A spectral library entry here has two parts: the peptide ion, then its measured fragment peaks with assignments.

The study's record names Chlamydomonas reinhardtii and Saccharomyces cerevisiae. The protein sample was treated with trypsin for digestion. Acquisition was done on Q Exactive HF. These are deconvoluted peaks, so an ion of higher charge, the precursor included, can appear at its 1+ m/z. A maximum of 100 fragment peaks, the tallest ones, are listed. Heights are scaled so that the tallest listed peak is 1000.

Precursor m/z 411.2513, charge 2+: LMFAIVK
Ion at 86.097, int. 1000 immonium L/I
Ion at 169.134, int. 735
Ion at 217.137, int. 411 a2
Ion at 577.372, int. 259 y5
Ion at 246.181, int. 216 y2
Ion at 332.197, int. 215 int FAI
Ion at 120.081, int. 203 immonium F
Ion at 776.405, int. 203
Ion at 129.102, int. 202 y1-H2O
Ion at 147.113, int. 202 y1
Ion at 123.081, int. 182
Ion at 72.081, int. 161 immonium V
Ion at 350.154, int. 133 int MFA
Ion at 84.081, int. 127 immonium K-NH3
Ion at 70.066, int. 113
Ion at 219.115, int. 113
Ion at 76.040, int. 111
Ion at 134.993, int. 94
Ion at 169.086, int. 82
Ion at 175.119, int. 82
Ion at 103.039, int. 78
Ion at 85.011, int. 77
Ion at 130.087, int. 74 y1-NH3
Ion at 359.265, int. 72 y3
Ion at 103.022, int. 68
Ion at 113.060, int. 65
Ion at 165.091, int. 55
Ion at 167.070, int. 53
Ion at 109.065, int. 53
Ion at 245.132, int. 53 b2
Ion at 111.044, int. 51
Ion at 136.076, int. 49
Ion at 155.070, int. 48
Ion at 287.171, int. 48
Ion at 125.060, int. 47
Ion at 97.065, int. 46
Ion at 708.410, int. 46 y6
Ion at 110.072, int. 46
Ion at 84.045, int. 46
Ion at 239.089, int. 45
Ion at 137.096, int. 45
Ion at 209.080, int. 44
Ion at 153.055, int. 44
Ion at 375.182, int. 43
Ion at 430.306, int. 43 y4
Ion at 289.079, int. 43
Ion at 129.055, int. 43
Ion at 99.044, int. 43
Ion at 393.152, int. 41
Ion at 319.116, int. 41
Ion at 139.076, int. 40
Ion at 101.060, int. 40
Ion at 115.075, int. 40
Ion at 153.091, int. 40
Ion at 279.118, int. 39
Ion at 118.999, int. 39
Ion at 228.170, int. 37 y2-H2O
Ion at 101.071, int. 36
Ion at 83.050, int. 34
Ion at 319.154, int. 32
Ion at 357.171, int. 32
Ion at 193.085, int. 32
Ion at 173.129, int. 31
Ion at 125.096, int. 30
Ion at 163.075, int. 30
Ion at 104.053, int. 30 immonium M
Ion at 197.129, int. 30
Ion at 375.138, int. 29
Ion at 102.055, int. 29
Ion at 115.039, int. 28
Ion at 151.076, int. 28
Ion at 235.096, int. 28
Ion at 87.027, int. 28
Ion at 213.162, int. 28
Ion at 223.095, int. 27
Ion at 291.121, int. 27
Ion at 393.196, int. 27
Ion at 151.112, int. 27
Ion at 160.043, int. 26
Ion at 294.044, int. 26
Ion at 121.064, int. 26
Ion at 209.117, int. 25
Ion at 135.080, int. 25
Ion at 141.091, int. 25
Ion at 121.101, int. 25
Ion at 178.053, int. 25
Ion at 179.069, int. 25
Ion at 435.245, int. 24 a4
Ion at 92.017, int. 24
Ion at 60.056, int. 24
Ion at 249.112, int. 24
Ion at 199.182, int. 23
Ion at 111.081, int. 23
Ion at 74.060, int. 21
Ion at 185.081, int. 21
Ion at 161.096, int. 20
Ion at 95.050, int. 20
Ion at 463.241, int. 20 b4
Ion at 203.109, int. 20
Ion at 211.097, int. 19
ID confidence: 99%

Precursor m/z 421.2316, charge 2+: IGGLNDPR
Ion at 272.172, int. 1000 y2
Ion at 86.097, int. 725 immonium L/I
Ion at 228.134, int. 122 b3
Ion at 171.113, int. 120 b2
Ion at 275.111, int. 111
Ion at 728.368, int. 109 y7
Ion at 143.118, int. 100 a2
Ion at 175.119, int. 92 y1
Ion at 223.108, int. 84
Ion at 120.081, int. 83
Ion at 103.039, int. 73
Ion at 129.102, int. 64
Ion at 147.113, int. 60
Ion at 210.025, int. 52
Ion at 84.081, int. 50
Ion at 622.260, int. 49
Ion at 329.121, int. 44
Ion at 72.081, int. 43
Ion at 130.086, int. 38
Ion at 255.145, int. 36 y2-NH3
Ion at 671.346, int. 35 y6
Ion at 136.076, int. 35
Ion at 313.223, int. 34
Ion at 129.055, int. 29
Ion at 111.117, int. 26
Ion at 110.072, int. 25
Ion at 69.071, int. 24
Ion at 501.240, int. 22 y4
Ion at 273.096, int. 22
Ion at 453.209, int. 22
Ion at 150.092, int. 19
Ion at 70.066, int. 18 immonium P
Ion at 254.160, int. 18 y2-H2O
Ion at 170.059, int. 17
Ion at 457.204, int. 14
Ion at 143.070, int. 12
Ion at 230.078, int. 12 int ND
Ion at 103.022, int. 11
Ion at 191.118, int. 11
Ion at 178.086, int. 11
Ion at 173.129, int. 11
Ion at 209.081, int. 11
Ion at 134.994, int. 11
Ion at 356.701, int. 11
Ion at 472.323, int. 11
Ion at 343.158, int. 11 int LND
Ion at 183.113, int. 10
Ion at 101.072, int. 10
Ion at 87.056, int. 10 immonium N
Ion at 84.045, int. 10
Ion at 178.053, int. 10
Ion at 410.240, int. 10
Ion at 275.171, int. 10
ID confidence: 98%

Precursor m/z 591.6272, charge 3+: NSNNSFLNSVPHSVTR
Ion at 696.379, int. 1000 y6
Ion at 210.026, int. 229
Ion at 996.517, int. 221 y9
Ion at 129.103, int. 175
Ion at 175.119, int. 159 y1
Ion at 136.076, int. 158
Ion at 202.082, int. 124 b2
Ion at 599.274, int. 92
Ion at 185.165, int. 89
Ion at 147.113, int. 87
Ion at 1109.599, int. 86 y10
Ion at 178.053, int. 76
Ion at 199.180, int. 71
Ion at 174.087, int. 70 a2
Ion at 555.320, int. 69
Ion at 462.273, int. 67
Ion at 485.283, int. 67
Ion at 882.480, int. 66 y8
Ion at 478.112, int. 65
Ion at 685.416, int. 64
Ion at 654.391, int. 60
Ion at 201.123, int. 59
Ion at 135.047, int. 58
Ion at 215.139, int. 58
Ion at 187.090, int. 56
Ion at 426.116, int. 55
Ion at 795.442, int. 55 y7
Ion at 134.993, int. 50
Ion at 224.337, int. 48
Ion at 228.134, int. 47
Ion at 173.128, int. 46
Ion at 586.328, int. 43
Ion at 470.259, int. 41
Ion at 235.115, int. 40
Ion at 157.061, int. 40
Ion at 187.145, int. 38
Ion at 233.165, int. 38
Ion at 762.342, int. 38
Ion at 363.195, int. 38
Ion at 714.389, int. 38
Ion at 158.093, int. 36 y1-NH3
Ion at 212.066, int. 36
Ion at 197.129, int. 34
Ion at 572.333, int. 33
Ion at 339.686, int. 32 y6-H2O 2+
Ion at 189.087, int. 32
Ion at 129.065, int. 31
Ion at 276.167, int. 31 y2
Ion at 939.513, int. 31
Ion at 130.086, int. 31
Ion at 583.281, int. 30
Ion at 142.069, int. 30
Ion at 689.377, int. 30
Ion at 284.162, int. 30 int SVP
Ion at 297.155, int. 30 int LNS-H2O
Ion at 184.072, int. 30 b2-H2O
Ion at 337.163, int. 30
Ion at 868.514, int. 29
Ion at 157.134, int. 29
Ion at 413.139, int. 29 b4-NH3
Ion at 316.125, int. 29 b3
Ion at 227.174, int. 29
Ion at 349.150, int. 28 int NSF
Ion at 299.098, int. 28 b3-NH3
Ion at 396.219, int. 28
Ion at 160.043, int. 27
Ion at 776.397, int. 27
Ion at 213.161, int. 27
Ion at 207.113, int. 26
Ion at 212.042, int. 26
Ion at 307.114, int. 26
Ion at 185.130, int. 25
Ion at 152.071, int. 24
Ion at 244.165, int. 24
Ion at 161.092, int. 24
Ion at 679.346, int. 24 y6-NH3
Ion at 315.168, int. 24 int LNS
Ion at 174.055, int. 24
Ion at 169.134, int. 23
Ion at 368.117, int. 23
Ion at 612.315, int. 22
Ion at 715.460, int. 22
Ion at 200.140, int. 22
Ion at 594.844, int. 22
Ion at 555.801, int. 21
Ion at 129.055, int. 21
Ion at 229.094, int. 20
Ion at 171.149, int. 20
Ion at 380.163, int. 19
Ion at 146.060, int. 19
Ion at 140.107, int. 19
Ion at 193.097, int. 19
Ion at 370.171, int. 19
Ion at 678.375, int. 18
Ion at 171.113, int. 17
Ion at 187.108, int. 17
Ion at 185.057, int. 17 b2-NH3
Ion at 191.083, int. 16
Ion at 883.469, int. 16
Ion at 155.082, int. 15
ID confidence: 99%